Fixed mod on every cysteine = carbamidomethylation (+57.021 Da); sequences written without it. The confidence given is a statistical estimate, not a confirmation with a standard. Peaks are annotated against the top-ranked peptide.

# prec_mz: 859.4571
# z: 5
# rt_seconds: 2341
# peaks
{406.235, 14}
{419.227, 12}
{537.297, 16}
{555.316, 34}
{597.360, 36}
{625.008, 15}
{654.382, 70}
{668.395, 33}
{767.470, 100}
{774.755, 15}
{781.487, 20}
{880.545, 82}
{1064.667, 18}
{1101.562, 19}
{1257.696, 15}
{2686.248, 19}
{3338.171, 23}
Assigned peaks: 1257.70 y11 | 555.32 b6 | 654.38 b7 +V | 767.47 b8 +I | 880.55 b9 +I | 1064.67 b11 +LA | 537.30 b6-H2O | 419.23 internal LAYA
Candidate peptides:
1. VAIGDVVIILAYASMNEDEINAHKPCIVLVDGKNEILEK (confidence 60%)

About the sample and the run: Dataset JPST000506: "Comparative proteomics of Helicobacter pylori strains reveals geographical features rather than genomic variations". Sample details: organism: Helicobacter pylori. The peptides result from digestion with trypsin.